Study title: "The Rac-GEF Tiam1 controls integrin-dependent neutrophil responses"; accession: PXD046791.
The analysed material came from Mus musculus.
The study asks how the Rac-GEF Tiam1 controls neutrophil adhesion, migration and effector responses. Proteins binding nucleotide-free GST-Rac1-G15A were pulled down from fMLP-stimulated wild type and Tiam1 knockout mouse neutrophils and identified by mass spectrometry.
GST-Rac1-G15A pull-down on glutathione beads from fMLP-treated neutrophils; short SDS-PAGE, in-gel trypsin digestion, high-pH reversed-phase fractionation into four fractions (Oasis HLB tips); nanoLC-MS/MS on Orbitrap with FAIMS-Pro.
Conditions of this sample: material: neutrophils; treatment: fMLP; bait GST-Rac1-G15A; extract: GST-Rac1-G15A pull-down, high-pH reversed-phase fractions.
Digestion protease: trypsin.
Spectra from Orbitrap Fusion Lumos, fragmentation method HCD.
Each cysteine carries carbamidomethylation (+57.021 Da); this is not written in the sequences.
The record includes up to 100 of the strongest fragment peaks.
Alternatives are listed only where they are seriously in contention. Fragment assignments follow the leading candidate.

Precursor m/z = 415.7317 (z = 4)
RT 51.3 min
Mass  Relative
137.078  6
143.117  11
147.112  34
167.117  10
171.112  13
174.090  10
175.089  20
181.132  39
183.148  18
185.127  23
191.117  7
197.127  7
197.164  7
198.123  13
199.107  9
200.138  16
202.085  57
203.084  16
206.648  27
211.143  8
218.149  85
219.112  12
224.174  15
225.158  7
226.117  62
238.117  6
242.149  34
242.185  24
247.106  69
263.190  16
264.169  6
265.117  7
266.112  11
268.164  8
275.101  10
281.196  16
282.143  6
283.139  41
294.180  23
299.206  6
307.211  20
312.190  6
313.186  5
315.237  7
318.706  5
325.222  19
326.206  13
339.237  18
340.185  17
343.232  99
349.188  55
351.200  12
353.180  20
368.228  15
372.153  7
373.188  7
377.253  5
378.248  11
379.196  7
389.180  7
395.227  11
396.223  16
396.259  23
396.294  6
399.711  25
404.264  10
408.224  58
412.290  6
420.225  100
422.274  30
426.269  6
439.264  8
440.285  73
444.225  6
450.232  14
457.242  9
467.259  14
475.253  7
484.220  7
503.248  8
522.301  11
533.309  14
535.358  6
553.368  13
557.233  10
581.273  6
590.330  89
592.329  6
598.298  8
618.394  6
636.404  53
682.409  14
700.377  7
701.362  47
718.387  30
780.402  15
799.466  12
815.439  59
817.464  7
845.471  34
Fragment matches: 147.112 (y1 +K), 218.149 (y2 +A), 349.188 (y3 +M), 420.225 (y4 +A), 533.309 (y5 +L), 590.330 (y6 +G), 718.387 (y7 +Q), 815.439 (y8 +P), 408.224 (y8^2+), 242.185 (b2 +KL), 343.232 (b3 +T), 440.285 (b4 +P), 553.368 (b5 +I), 682.409 (b6 +T[Formyl]), 845.471 (b7 +Y), 200.138 (y2-H2O), 701.362 (y7-NH3), 399.711 (y8-NH3^2+), 224.174 (b2-H2O), 225.158 (b2-NH3), 325.222 (b3-H2O), 326.206 (b3-NH3), 422.274 (b4-H2O), 535.358 (b5-H2O), 315.237 (a3), 412.290 (a4), 143.117 (int(GL-CO)), 171.112 (int(GL)), 175.089 (int(AM-CO)), 183.148 (int(PI-CO)), 185.127 (int(LA)), 198.123 (int(PQ-CO)), 199.107 (int(TP)), 203.084 (int(AM)), 211.143 (int(PI)), 226.117 (int(PQ)), 242.149 (int(GLA)), 283.139 (int(PQG)), 294.180 (int(LTP-H2O)), 312.190 (int(LTP)), 340.185 (int(PIT[Formyl])), 373.188 (int(GLAM)), 389.180 (int(YPQ)), 396.223 (int(PQGL)), 467.259 (int(PQGLA)), 503.248 (int(PIT[Formyl]Y)), 598.298 (int(PQGLAM))
ID: KLTPIT[Formyl]YPQGLAMAK, good, 85%
Chemical formula: C76H126N18O21S; Intensity explained: 66%; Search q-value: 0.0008; Protein: Ras-related C3 botulinum toxin substrate 1 (Rac1, P63001); Protein positions: 133-147; Taxon: Mus musculus; Order not fixed by the main ion series: K1-L2